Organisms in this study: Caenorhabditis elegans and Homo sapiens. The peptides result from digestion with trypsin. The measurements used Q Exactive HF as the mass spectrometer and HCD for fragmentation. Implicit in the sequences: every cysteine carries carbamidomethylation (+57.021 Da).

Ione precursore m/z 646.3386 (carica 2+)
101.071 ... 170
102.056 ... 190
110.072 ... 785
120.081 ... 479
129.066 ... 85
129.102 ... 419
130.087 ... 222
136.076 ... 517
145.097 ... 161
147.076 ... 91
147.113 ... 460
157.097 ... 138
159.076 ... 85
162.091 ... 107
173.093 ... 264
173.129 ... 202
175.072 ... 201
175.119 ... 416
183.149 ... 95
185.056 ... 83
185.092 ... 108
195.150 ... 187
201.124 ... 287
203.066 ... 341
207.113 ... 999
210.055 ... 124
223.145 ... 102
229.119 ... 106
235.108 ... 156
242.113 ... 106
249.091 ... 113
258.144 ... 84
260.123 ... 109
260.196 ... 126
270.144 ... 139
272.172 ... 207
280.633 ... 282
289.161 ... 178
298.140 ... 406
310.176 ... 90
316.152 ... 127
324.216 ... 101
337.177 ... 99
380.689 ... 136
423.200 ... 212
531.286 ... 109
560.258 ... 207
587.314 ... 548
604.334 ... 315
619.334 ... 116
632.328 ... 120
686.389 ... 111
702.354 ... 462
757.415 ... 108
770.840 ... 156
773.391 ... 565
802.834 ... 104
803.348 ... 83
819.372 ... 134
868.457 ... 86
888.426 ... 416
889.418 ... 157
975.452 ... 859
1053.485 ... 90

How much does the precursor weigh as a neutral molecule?
It comes to 1290.663 Da, via (m/z − 1.00728) × 2.

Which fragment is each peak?
y1+ +K at 147.11 | y6+ at 587.31 | y7+ +V at 686.39 | y8+ +A at 757.42 | b2+ +TA at 173.09 | b3+ +S at 260.12 | y1-H2O+ at 129.10 | y1-NH3+ at 130.09 | y3-NH3+ at 258.14 | y9-NH3+ at 868.46 | b3-H2O+ at 242.11 | a2+ at 145.10 | immonium Q at 101.07 | immonium F at 120.08

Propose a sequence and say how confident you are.
TASFQAVPTNAGK
Probability correct: 99%
Apparently also in the isolation window: DSISDAGNELNR (2+), giving y1+ at 175.12 | b2+ at 203.07 | y2+ at 289.16 | b3+ at 316.15 | y4+ at 531.29 | y6+ at 702.35 | y7+ at 773.39 | y9+ at 975.45